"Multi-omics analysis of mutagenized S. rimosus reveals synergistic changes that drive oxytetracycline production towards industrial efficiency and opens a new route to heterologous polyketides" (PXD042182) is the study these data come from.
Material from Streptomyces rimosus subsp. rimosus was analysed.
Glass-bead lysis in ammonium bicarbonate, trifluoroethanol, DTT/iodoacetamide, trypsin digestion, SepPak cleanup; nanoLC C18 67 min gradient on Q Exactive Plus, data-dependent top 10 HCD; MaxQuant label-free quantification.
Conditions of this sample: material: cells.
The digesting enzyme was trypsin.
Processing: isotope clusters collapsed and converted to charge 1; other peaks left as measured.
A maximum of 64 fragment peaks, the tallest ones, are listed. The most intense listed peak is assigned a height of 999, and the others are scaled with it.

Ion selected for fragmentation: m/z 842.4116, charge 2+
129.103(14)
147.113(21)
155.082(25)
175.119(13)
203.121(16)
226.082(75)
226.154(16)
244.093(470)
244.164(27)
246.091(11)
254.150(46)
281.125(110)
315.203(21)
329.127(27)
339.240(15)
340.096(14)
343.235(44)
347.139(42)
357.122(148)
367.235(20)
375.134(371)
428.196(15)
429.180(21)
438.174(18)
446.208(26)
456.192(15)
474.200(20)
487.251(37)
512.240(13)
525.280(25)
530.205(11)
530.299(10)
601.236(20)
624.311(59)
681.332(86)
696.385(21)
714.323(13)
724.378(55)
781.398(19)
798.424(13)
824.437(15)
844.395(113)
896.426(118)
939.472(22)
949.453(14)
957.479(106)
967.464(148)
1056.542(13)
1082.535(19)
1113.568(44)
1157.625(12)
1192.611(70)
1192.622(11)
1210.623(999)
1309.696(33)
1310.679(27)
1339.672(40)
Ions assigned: 147.113 is y1 +K, 244.164 is y2 +P, 315.203 is y3 +A, 487.251 is y5 +GD, 624.311 is y6 +H, 681.332 is y7 +G, 844.395 is y8 +Y, 957.479 is y9 +I, 1056.542 is y10 +V, 1113.568 is y11 +G, 1210.623 is y12 +P, 1309.696 is y13 +V, 244.093 is b2 +EN, 375.134 is b3 +M, 474.200 is b4 +V, 129.103 is y1-H2O, 226.154 is y2-H2O, 939.472 is y9-H2O, 1192.611 is y12-H2O, 226.082 is b2-H2O, 357.122 is b3-H2O, 456.192 is b4-H2O, 347.139 is a3, 446.208 is a4, 155.082 is int. PG, 246.091 is int. NM, 254.150 is int. VPG, 367.235 is int. PGVI, 530.299 is int. PGVIY
Peptide candidates:
* ENMVPGVIYGHGDAPK	firm, 99%
PTMs: none; Chemical formula: C74H114N20O23S; Precursor mass error: +0.0 ppm; Protein: Large ribosomal subunit protein bL25 (rplY, A0ABY3Z4S0); Location: 25-40; Measured neutral mass: 1682.809 Da; Order not shown by the fragments: E1-N2, G12-D13